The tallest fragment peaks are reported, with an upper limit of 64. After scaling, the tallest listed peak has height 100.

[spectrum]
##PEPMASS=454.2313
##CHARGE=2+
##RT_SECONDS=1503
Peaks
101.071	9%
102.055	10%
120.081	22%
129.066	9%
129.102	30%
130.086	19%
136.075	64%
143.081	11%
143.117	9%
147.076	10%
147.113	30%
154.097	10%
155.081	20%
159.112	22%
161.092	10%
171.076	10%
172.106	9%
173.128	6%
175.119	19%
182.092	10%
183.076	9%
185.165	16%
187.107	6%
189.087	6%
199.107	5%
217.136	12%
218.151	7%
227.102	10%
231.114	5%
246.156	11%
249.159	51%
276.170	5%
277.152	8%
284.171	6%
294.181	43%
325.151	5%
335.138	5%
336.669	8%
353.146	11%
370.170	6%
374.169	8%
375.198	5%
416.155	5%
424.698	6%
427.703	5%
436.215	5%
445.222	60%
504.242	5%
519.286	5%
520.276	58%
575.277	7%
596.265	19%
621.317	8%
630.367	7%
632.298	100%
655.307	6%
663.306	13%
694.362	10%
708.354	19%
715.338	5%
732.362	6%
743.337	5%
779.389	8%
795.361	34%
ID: QASTPEFK (confidence 0.99)
Explained intensity: 40%
Bond coverage: 6 of 7
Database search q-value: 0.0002
Protein match: Serine hydroxymethyltransferase (AXG93_3384s1220, A0A176WEH5)
Residues the ladder does not order: P5-E6
Assignments: 101.071 is a1 | 102.055 is imm E | 120.081 is imm F | 129.102 is y1-H2O | 130.086 is y1-NH3 | 147.113 is y1 | 172.106 is a2 | 182.092 is b2-H2O | 183.076 is b2-NH3 | 276.170 is y2-H2O | 277.152 is y2-NH3 | 294.181 is y2 | 370.170 is b4-H2O | 374.169 is PEF internal | 445.222 is precursor-H2O^2 | 520.276 is y4 | 596.265 is b6-H2O | 621.317 is y5 | 708.354 is y6 | 743.337 is b7-H2O | 779.389 is y7

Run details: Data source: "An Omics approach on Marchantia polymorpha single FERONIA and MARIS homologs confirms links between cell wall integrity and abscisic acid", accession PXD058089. The sample was obtained from Marchantia polymorpha. Digested with trypsin. MS instrument: Q Exactive Plus | fragmentation: HCD.